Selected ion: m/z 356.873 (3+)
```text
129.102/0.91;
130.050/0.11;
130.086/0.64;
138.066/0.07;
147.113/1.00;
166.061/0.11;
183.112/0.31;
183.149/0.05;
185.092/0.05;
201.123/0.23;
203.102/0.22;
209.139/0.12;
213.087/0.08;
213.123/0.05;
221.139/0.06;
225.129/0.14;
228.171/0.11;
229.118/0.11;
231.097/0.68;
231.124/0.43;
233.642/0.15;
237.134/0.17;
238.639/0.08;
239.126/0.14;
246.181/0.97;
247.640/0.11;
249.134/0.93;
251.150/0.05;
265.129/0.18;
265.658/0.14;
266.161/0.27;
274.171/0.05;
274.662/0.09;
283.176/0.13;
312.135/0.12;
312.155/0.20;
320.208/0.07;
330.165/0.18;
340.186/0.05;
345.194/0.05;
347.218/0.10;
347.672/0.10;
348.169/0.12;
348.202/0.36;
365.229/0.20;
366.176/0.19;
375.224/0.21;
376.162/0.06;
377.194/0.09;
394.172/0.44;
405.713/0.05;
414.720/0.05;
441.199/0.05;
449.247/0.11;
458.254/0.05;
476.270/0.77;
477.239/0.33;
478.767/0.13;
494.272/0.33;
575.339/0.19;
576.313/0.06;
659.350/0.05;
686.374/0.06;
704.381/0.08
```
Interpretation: KHVEVTEVK - 0.99
Mods: none | Share of listed intensity explained: 74% | Backbone bonds with an ion: 7 of 8 | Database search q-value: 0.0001 | Protein match: Nucleolar protein 56 (AXG93_2415s1090, A0A176VUP9) | Residues: 586-594 | Precursor neutral mass: 1067.597 Da | Stretches of unproven order: K1-H2
Peak assignments:
147.113 → y1
246.181 → y2
375.224 → y3
476.270 → y4
238.639 → y4²⁺
575.339 → y5
704.381 → y6
266.161 → b2
365.229 → b3
494.272 → b4
247.640 → b4²⁺
129.102 → y1-H2O
130.086 → y1-NH3
228.171 → y2-H2O
686.374 → y6-H2O
249.134 → b2-NH3
347.218 → b3-H2O
348.202 → b3-NH3
239.126 → b4-NH3²⁺
576.313 → b5-NH3
183.112 → VT-H2O internal
201.123 → VT internal
203.102 → TE-CO internal
209.139 → HV-CO internal
213.087 → TE-H2O internal
229.118 → VE internal
231.097 → TE internal
237.134 → HV internal
312.155 → EVT-H2O internal
330.165 → EVT internal
348.169 → HVE-H2O internal
366.176 → HVE internal

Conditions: The biological source of the sample is Marchantia polymorpha. Proteolytic enzyme: trypsin. Recorded with HCD fragmentation (instrument: Orbitrap Exploris 480).